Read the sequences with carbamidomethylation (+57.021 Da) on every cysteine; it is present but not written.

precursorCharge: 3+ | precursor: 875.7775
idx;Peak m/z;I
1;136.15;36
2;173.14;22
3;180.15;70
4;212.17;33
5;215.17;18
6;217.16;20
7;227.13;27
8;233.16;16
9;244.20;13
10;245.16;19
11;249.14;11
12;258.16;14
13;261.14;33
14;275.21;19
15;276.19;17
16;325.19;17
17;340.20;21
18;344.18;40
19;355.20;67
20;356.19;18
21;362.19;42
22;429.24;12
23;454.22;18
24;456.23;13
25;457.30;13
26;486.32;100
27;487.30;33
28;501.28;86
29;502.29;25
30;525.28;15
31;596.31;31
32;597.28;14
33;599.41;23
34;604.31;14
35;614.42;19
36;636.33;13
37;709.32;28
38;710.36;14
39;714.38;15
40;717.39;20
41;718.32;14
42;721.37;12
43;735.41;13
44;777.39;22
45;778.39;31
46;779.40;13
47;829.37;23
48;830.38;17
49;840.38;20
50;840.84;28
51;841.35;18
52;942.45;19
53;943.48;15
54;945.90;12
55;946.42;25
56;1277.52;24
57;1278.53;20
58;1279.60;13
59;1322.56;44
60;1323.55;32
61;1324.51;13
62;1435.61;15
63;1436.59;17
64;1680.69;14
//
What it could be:
#1 LM(ox)TIFLPNPFLGEDEDYLPEKK | 0.90
Mods: oxidation on M2 | Calculated monoisotopic mass: 2624.3084 Da | Intensity explained: 39% | Bond coverage: 10 of 21 | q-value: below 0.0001 | Measured neutral mass: 2624.311 Da | Order not shown by the fragments: L1-M2, I4-L6, P7-N8, P9-F10, G12-D16, P19-E20
Ion assignments: 275.21 (y(2) +KK); 501.28 (y(4) +PE); 614.42 (y(5) +L); 777.39 (y(6) +Y); 1322.56 (y(11)); 1435.61 (y(12) +L); 840.84 (y(14)^2 +PF); 945.90 (y(16)^2 +PN); 261.14 (b(2) +LM(ox)); 362.19 (b(3) +T); 735.41 (b(6) +IFL); 258.16 (y(2)-17); 709.32 (y(12)-18^2); 344.18 (b(3)-18); 457.30 (b(4)-18); 604.31 (b(5)-18); 717.39 (b(6)-18); 233.16 (a(2)); 596.31 (y(5)-18 or b(10)^2); 136.15 (Y immonium); 502.29 (y(4) iso1); 1323.55 (y(11) iso1)

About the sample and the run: The sample material stems from Trichodesmium erythraeum IMS101. Recorded for this sample: strain: IMS101. The proteins underwent trypsin digestion. Measurements were performed with Orbitrap Fusion as the instrument. Fragment m/z values are accurate only to about 0.5.